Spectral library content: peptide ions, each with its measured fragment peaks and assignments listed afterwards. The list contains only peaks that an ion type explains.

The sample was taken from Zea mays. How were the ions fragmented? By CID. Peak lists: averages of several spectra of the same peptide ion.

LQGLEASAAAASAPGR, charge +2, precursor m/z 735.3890
m/z:225.117 intensity:24 assignment:b2-NH3;
m/z:329.186 intensity:41 assignment:y3;
m/z:487.258 intensity:29 assignment:y5;
m/z:521.247 intensity:37 assignment:y12-NH3²⁺;
m/z:558.291 intensity:58 assignment:y6;
m/z:559.303 intensity:23 assignment:y6 M+1;
m/z:629.328 intensity:59 assignment:y7;
m/z:630.322 intensity:24 assignment:y7 M+1;
m/z:669.827 intensity:29 assignment:y15-H2O²⁺;
m/z:678.833 intensity:24 assignment:y15²⁺;
m/z:699.364 intensity:34 assignment:b7;
m/z:726.362 intensity:33 assignment:p-H2O²⁺;
m/z:726.874 intensity:24 assignment:p-NH3²⁺;
m/z:771.399 intensity:79 assignment:y9;
m/z:858.429 intensity:100 assignment:y10;
m/z:929.474 intensity:43 assignment:y11;
m/z:1058.514 intensity:56 assignment:y12;
m/z:1228.609 intensity:54 assignment:y14
Probability: 99%

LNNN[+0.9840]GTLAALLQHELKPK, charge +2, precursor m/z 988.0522
m/z:211.103 intensity:13 assignment:b2-NH3;
m/z:244.170 intensity:39 assignment:y2;
m/z:372.250 intensity:14 assignment:y3;
m/z:457.195 intensity:21 assignment:b4;
m/z:508.278 intensity:11 assignment:internal HELK;
m/z:514.216 intensity:29 assignment:b5;
m/z:597.249 intensity:12 assignment:b6-H2O;
m/z:598.234 intensity:25 assignment:b6-NH3;
m/z:614.388 intensity:20 assignment:y5;
m/z:615.279 intensity:22 assignment:b6;
m/z:710.336 intensity:13 assignment:b7-H2O;
m/z:728.351 intensity:16 assignment:b7;
m/z:734.410 intensity:20 assignment:y6-NH3;
m/z:737.356 intensity:13 assignment:b14-NH3²⁺;
m/z:751.437 intensity:36 assignment:y6;
m/z:759.940 intensity:42 assignment:y14²⁺;
m/z:760.438 intensity:52 assignment:y14²⁺ M+1;
m/z:760.951 intensity:50 assignment:y14²⁺ M+2;
m/z:817.463 intensity:14 assignment:y15²⁺;
m/z:866.465 intensity:39 assignment:b16²⁺;
m/z:874.487 intensity:36 assignment:y16²⁺;
m/z:879.492 intensity:50 assignment:y7;
m/z:931.495 intensity:17 assignment:y17²⁺;
m/z:979.034 intensity:54 assignment:p-H2O²⁺;
m/z:979.528 intensity:100 assignment:p-NH3²⁺;
m/z:983.506 intensity:17 assignment:b10;
m/z:1096.583 intensity:12 assignment:b11;
m/z:1176.689 intensity:26 assignment:y10;
m/z:1247.734 intensity:41 assignment:y11
Probability: 95%